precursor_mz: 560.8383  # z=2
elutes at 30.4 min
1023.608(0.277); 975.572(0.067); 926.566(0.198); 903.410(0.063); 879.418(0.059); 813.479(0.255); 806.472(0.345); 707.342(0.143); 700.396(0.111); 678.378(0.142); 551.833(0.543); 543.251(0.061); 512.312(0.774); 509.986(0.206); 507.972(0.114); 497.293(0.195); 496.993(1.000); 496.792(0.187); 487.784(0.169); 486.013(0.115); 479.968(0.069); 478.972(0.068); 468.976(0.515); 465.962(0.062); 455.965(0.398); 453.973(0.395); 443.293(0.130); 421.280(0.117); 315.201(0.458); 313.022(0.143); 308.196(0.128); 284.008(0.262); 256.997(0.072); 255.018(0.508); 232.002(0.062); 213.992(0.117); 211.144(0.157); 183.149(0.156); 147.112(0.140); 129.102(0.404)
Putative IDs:
* PPLIQEKPAK (prob. 0.99)
Mods: none | Chemical formula: C52H89N13O14 | Calculated monoisotopic mass: 1119.6652 Da | Mass error: -2.8 ppm | Intensity explained: 48% | Taxon: Homo sapiens | Residues the ladder does not order: Q5-E6, P8-A9
Marked peaks:
  129.102 y1-H2O
  147.112 y1
  183.149 internal PL-CO
  211.144 internal PL
  308.196 b3
  315.201 y3
  421.280 b4
  443.293 y4
  487.784 b9++
  512.312 y9++
  551.833 precursor-H2O++
  678.378 b6
  700.396 y6
  806.472 b7
  813.479 y7
  926.566 y8
  1023.608 y9

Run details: Source species: Homo sapiens. The fragments were produced by HCD.